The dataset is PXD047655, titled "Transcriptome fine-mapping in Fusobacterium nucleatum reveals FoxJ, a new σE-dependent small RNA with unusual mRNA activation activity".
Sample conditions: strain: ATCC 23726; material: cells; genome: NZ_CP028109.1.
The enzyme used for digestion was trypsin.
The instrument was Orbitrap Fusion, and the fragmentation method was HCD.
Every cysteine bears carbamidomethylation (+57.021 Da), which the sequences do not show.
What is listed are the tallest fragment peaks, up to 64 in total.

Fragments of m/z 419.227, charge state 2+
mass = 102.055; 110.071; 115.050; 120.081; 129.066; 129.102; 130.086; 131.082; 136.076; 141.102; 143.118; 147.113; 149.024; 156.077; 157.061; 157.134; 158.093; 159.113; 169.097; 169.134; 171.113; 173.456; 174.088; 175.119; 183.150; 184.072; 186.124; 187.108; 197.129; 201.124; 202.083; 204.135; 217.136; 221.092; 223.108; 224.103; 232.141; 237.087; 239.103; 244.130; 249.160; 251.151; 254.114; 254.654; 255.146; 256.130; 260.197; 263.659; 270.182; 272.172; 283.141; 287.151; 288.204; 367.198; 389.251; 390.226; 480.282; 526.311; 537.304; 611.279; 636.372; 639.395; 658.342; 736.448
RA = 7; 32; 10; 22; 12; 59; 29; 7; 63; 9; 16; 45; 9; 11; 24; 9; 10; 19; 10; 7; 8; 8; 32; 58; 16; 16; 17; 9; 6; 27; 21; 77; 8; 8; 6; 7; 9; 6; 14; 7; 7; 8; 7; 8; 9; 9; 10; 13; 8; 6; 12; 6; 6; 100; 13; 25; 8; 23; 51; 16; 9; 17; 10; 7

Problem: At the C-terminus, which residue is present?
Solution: K, lysine.

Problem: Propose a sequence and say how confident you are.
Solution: NSVGIYGK (0.99)

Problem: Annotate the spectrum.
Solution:
m/z 129.102: y1-H2O
m/z 130.086: y1-NH3
m/z 136.076: Imm-Y
m/z 143.118: int. GI-CO
m/z 147.113: y1
m/z 171.113: int. GI
m/z 174.088: a2
m/z 184.072: b2-H2O
m/z 186.124: y2-H2O
m/z 187.108: y2-NH3
m/z 202.083: b2
m/z 204.135: y2
m/z 221.092: int. YG
m/z 244.130: int. SVG
m/z 270.182: int. VGI
m/z 283.141: b3-H2O
m/z 367.198: y3
m/z 480.282: y4
m/z 537.304: y5
m/z 636.372: y6

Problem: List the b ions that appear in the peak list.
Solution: b2.